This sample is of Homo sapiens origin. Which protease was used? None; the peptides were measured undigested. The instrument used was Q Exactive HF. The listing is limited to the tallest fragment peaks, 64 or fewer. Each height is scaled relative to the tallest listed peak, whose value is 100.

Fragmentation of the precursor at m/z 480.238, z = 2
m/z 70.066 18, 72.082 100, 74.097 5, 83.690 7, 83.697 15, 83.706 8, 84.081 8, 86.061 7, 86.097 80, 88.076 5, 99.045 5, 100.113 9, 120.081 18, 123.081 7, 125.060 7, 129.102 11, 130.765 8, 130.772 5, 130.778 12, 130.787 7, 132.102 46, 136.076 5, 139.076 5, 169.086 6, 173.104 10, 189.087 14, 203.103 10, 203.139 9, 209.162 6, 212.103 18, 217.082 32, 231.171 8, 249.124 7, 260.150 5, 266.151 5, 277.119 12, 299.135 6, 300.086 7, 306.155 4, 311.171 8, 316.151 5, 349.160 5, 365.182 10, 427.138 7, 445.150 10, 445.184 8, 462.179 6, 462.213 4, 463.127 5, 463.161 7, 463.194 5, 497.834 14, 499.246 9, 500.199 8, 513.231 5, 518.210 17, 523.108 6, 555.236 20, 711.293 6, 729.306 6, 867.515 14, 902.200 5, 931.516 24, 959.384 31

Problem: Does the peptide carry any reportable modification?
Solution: Modifications to report: none.

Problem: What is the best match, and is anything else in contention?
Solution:
1) SEVDSPNVL	very strong

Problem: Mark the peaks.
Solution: 72.082 (Imm-V), 86.097 (Imm-L/I), 132.102 (y1), 217.082 (b2), 212.103 (int. PN), 70.066 (Imm-P), 518.210 (b5), 189.087 (a2), 231.171 (y2), 500.199 (b5-H2O), 311.171 (int. PNV), 711.293 (b7-H2O), 299.135 (int. SPN), 729.306 (b7), 316.151 (b3)

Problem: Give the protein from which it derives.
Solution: Zinc finger protein 217 (ZNF217, O75362), residues 976 to 984.

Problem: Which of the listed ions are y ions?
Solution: y1 and y2.

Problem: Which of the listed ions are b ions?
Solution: b2, b3, b5 and b7.